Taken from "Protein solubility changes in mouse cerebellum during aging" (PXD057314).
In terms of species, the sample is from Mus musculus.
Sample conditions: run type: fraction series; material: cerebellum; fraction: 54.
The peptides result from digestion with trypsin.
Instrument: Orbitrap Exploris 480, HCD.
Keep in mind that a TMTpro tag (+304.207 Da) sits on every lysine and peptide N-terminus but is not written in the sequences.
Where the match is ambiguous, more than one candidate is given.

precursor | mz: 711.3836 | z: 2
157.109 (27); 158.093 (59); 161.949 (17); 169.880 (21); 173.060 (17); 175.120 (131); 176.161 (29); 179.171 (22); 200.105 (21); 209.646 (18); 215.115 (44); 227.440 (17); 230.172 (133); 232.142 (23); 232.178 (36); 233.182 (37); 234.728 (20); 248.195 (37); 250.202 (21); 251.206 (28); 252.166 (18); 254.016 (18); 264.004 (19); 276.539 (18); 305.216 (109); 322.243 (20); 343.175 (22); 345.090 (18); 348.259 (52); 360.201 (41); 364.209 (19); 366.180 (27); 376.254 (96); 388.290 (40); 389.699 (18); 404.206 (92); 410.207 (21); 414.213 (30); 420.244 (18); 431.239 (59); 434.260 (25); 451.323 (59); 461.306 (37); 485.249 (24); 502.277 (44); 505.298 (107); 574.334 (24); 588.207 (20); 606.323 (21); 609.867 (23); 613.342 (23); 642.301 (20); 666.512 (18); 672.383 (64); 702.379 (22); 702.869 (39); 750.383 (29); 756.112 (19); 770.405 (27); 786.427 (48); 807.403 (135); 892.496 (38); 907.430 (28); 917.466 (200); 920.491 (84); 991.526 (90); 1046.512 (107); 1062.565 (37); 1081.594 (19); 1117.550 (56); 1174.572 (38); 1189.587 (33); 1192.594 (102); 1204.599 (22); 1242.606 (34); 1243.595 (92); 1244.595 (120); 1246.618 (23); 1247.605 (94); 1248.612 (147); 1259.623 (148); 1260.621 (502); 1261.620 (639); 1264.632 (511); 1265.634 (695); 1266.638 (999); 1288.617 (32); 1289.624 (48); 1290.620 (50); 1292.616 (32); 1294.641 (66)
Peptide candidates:
1. AEMNGLAAQGR, 0.99
Elemental formula: C52[13C]7H101N17[15N]2O19S
Error: +7.7 ppm
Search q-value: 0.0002
Organism: Mus musculus
Neutral mass: 1420.753 Da
Order taken from the database: none
Peak identities: 157.11 y1-H2O; 158.09 y1-NH3; 175.12 y1; 215.12 y2-NH3; 232.14 y2; 305.22 tag ion; 343.18 y3-NH3; 348.26 a1; 360.20 y3; 376.25 b1; 414.21 y4-NH3; 431.24 y4; 485.25 y5-NH3; 502.28 y5; 505.30 b2; 672.38 y7; 702.38 p-H2O++; 702.87 p-NH3++; 750.38 b4; 786.43 y8; 807.40 b5; 892.50 a6; 917.47 y9; 920.49 b6; 991.53 b7; 1046.51 y10; 1062.57 b8